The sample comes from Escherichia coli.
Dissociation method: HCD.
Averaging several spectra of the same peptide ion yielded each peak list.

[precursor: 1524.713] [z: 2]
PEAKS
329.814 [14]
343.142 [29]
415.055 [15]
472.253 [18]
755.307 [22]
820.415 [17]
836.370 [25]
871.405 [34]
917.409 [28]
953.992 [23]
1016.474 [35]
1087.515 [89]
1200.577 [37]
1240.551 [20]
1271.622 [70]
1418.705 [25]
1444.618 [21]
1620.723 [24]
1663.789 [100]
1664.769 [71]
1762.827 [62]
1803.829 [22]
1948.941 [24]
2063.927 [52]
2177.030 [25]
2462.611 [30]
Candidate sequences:
- LSNDPMN(deam)VIDWVNMFALAVNEENAAGGR | weak, 45%
- LSN(deam)DPMNVIDWVNMFALAVNEENAAGGR | weak, 45%
The site of the modification is ambiguous.
Protein: L-serine dehydratase 1 (sdaA, P16095)
Identified fragments, assuming the first: y16 1663.789, y11 1087.515, y16 isotope 1664.769, y13 1271.622, y17 1762.827, y19 2063.927, y12 1200.577, y10 1016.474, y9 917.409, y14 1418.705, y20 2177.030, y18 1948.941, b7-H2O 755.307